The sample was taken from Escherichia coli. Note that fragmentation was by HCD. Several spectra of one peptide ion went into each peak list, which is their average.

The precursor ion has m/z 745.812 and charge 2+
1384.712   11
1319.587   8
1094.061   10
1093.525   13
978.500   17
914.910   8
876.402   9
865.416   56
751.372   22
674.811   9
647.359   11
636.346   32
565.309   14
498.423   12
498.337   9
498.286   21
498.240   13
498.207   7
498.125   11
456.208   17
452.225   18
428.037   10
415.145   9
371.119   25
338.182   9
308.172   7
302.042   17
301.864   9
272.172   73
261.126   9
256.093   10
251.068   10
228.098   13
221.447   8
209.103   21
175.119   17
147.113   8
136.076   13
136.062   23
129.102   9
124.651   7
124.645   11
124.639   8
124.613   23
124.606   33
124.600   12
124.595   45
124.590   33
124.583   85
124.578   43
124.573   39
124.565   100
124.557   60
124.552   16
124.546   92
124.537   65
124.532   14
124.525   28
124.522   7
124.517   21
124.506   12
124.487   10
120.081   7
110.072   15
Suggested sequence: T(ph)SEDINDALNYR, tentative, 50%; or TS(ph)EDINDALNYR, tentative, 50%
Matched peaks (first sequence):
865.416: y(7)
636.346: y(5)
751.372: y(6)
452.225: y(3)
978.500: y(8)
175.119: y(1)
565.309: y(4)
136.076: immonium Y
1093.525: y(9)
415.145: b(4)-H3PO4
338.182: y(2)